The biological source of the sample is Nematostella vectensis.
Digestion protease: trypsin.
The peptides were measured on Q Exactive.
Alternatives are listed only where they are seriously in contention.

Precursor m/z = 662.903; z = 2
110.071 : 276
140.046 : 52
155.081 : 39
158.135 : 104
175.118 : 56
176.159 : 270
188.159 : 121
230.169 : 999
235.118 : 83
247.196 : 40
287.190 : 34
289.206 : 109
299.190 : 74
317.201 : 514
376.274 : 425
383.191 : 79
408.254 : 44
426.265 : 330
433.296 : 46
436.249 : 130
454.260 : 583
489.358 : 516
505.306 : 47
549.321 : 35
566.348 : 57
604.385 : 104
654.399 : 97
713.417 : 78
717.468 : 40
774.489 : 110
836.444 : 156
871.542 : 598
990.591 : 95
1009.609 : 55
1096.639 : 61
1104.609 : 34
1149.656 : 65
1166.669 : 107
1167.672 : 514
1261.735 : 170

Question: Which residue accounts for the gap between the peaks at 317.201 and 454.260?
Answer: A gap of 137.059 fits histidine (H), residue mass 137.059.

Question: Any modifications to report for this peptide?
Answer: Yes, modified as follows: a TMT 6/10/11-plex tag on the N-terminus and a TMT 6/10/11-plex tag on K8.

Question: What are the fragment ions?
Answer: 376.274 -> y1, 489.358 -> y2, 604.385 -> y3, 717.468 -> y4, 774.489 -> y5, 871.542 -> y6, 317.201 -> b1, 454.260 -> b2, 836.444 -> b6, 990.591 -> y7-H2O, 436.249 -> b2-H2O, 289.206 -> a1, 426.265 -> a2, 155.081 -> int(PG), 235.118 -> int(HP), 383.191 -> int(PGLD), 110.071 -> immonium H, 230.169 -> whole tag

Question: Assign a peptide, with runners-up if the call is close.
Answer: [TMT6plex]-SHPGLDLK[TMT6plex], firm, 99%